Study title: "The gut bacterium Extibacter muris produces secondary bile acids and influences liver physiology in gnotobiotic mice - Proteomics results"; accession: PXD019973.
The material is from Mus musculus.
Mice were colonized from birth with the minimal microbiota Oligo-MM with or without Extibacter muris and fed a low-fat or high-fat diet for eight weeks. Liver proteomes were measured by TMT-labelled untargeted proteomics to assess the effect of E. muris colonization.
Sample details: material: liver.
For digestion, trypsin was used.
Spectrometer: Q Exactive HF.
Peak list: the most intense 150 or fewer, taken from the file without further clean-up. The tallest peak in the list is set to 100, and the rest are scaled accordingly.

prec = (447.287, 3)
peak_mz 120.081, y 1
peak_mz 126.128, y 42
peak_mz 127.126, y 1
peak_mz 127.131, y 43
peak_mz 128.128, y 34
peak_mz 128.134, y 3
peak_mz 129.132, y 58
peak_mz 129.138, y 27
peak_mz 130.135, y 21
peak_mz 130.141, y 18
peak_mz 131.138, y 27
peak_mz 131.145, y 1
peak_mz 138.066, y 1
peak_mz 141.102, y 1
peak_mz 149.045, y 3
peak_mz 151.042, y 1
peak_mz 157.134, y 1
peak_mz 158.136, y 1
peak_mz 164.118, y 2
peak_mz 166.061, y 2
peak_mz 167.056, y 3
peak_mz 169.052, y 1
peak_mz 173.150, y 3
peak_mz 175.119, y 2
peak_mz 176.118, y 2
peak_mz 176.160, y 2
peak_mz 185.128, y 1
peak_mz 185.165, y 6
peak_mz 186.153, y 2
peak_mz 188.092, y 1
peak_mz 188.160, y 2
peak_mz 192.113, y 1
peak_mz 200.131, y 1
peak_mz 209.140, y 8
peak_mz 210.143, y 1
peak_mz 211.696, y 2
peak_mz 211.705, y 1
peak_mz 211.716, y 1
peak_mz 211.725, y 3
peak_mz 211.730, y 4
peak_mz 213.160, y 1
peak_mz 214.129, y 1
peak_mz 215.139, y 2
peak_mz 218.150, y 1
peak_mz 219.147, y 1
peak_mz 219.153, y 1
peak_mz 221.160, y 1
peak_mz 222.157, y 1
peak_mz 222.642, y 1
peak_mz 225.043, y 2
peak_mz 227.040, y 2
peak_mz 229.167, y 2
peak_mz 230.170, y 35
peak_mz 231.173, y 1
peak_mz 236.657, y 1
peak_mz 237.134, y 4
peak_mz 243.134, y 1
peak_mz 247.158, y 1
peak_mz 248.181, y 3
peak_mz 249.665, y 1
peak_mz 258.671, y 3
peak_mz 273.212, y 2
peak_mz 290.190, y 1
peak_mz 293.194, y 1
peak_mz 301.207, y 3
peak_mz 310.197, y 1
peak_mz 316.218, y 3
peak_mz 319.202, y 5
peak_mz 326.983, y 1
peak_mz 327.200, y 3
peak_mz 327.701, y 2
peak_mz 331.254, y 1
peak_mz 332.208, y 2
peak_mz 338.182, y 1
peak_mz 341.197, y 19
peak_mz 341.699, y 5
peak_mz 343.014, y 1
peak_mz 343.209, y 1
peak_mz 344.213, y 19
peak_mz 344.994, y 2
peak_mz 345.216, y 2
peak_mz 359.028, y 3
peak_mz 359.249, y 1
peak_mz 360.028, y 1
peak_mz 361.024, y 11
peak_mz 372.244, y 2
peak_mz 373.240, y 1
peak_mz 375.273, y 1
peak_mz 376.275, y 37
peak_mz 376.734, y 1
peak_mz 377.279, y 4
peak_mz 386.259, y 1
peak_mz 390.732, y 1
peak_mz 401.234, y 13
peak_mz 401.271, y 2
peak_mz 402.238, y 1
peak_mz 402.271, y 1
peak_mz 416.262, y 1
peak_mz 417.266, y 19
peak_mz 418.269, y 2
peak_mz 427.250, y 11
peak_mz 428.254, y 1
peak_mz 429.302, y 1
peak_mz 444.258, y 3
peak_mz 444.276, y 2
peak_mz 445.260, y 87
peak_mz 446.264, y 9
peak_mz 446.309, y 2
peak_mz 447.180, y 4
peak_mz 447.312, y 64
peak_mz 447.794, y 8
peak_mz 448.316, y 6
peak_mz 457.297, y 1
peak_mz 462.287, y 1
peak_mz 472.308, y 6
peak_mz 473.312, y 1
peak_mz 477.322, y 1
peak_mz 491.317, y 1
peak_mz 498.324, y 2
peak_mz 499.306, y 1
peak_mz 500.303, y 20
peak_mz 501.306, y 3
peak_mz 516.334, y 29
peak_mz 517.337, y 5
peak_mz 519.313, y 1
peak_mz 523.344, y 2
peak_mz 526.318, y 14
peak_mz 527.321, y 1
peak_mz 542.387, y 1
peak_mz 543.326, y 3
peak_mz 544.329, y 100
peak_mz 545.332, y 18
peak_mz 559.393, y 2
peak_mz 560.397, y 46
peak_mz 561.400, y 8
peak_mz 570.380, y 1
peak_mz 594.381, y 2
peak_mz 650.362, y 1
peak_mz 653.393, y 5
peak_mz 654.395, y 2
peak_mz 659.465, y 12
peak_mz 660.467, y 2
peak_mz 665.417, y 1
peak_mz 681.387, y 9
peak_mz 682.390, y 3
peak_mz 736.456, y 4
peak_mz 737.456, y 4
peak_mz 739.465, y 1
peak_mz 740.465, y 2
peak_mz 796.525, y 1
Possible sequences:
- [+229.1629]-NTVHVLAK[+229.1629] | almost certain, 99%
Chemical formula: C55[13C]8H108N14[15N]2O15; Calculated monoisotopic mass: 1338.8389 Da; Share of listed intensity explained: 75%; Cleavages seen: 6 of 7; Observed mass: 1338.839 Da
Peak identities: 126.128 is reporter ion; 127.126 is reporter ion; 127.131 is reporter ion; 128.128 is reporter ion; 128.134 is reporter ion; 129.132 is reporter ion; 129.138 is reporter ion; 130.135 is reporter ion; 130.141 is reporter ion; 131.138 is reporter ion; 131.145 is reporter ion; 157.134 is int LA-CO; 185.128 is int LA; 185.165 is int VL-CO; 209.140 is int VH-CO; 210.143 is int VH-CO+i; 213.160 is int VL; 230.170 is whole tag; 231.173 is whole tag+i; 237.134 is int VH; 316.218 is a1; 338.182 is int TVH; 341.197 is b4^2; 341.699 is b4^2+i; 344.213 is b1; 345.216 is b1+i; 359.249 is y1-NH3; 376.275 is y1; 377.279 is y1+i; 390.732 is b5^2; 417.266 is a2; 418.269 is a2+i; 427.250 is b2-H2O; 428.254 is b2-H2O+i; 429.302 is y2-H2O; 445.260 is b2; 446.264 is b2+i; 516.334 is a3; 517.337 is a3+i; 526.318 is b3-H2O; 527.321 is b3-H2O+i; 542.387 is y3-H2O; 544.329 is b3; 545.332 is b3+i; 560.397 is y3; 561.400 is y3+i; 653.393 is a4; 654.395 is a4+i; 659.465 is y4; 660.467 is y4+i; 681.387 is b4; 682.390 is b4+i; 796.525 is y5